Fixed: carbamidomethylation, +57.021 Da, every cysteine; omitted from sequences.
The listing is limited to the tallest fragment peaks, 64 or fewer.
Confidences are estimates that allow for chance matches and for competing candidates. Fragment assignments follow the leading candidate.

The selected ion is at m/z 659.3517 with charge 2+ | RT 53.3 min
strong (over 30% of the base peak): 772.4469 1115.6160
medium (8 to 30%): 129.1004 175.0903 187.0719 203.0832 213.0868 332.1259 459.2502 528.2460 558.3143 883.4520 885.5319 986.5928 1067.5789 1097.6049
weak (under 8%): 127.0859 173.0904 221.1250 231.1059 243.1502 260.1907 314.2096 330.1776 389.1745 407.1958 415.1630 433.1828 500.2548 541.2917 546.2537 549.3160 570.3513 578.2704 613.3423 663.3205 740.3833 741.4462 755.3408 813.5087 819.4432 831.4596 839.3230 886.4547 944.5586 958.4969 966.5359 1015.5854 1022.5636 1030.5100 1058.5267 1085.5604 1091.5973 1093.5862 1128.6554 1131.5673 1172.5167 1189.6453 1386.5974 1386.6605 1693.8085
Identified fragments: a2 = 175.0903, b2 = 203.0832, internal ITV = 314.2096, b3 = 332.1259, b4-H2O = 415.1630, b4 = 433.1828, y3 = 459.2502, b5-H2O = 528.2460, y4-NH3 = 541.2917, b5 = 546.2537, y9-H2O++ = 549.3160, y4 = 558.3143, y6 = 772.4469, y7 = 885.5319, y8 = 986.5928, y9-H2O = 1097.6049, y9 = 1115.6160
Interpretation: AMETLITVFHR
How sure: confident
Modifications: none; Theoretical neutral mass: 1316.6911 Da; Precursor mass error: -1.7 ppm; Explained intensity: 57%; Bond coverage: 6 of 10; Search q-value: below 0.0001; Precursor neutral mass: 1316.689 Da; Order not fixed by the main ion series: A1-M2, I6-T7, F9-R11

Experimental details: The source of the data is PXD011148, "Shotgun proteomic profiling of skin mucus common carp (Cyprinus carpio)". The sample under study is from Cyprinus carpio. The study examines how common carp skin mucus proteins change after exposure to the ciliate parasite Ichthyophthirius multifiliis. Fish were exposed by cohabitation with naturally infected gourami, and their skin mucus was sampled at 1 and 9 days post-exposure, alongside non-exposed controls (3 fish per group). Sample conditions: material: skin mucus; treatment: Ichthyophthirius multifiliis exposure by cohabitation; time: 9 days post-exposure; group: exposed 9 days. Proteins were cut into peptides with trypsin. Instrument: TripleTOF 5600.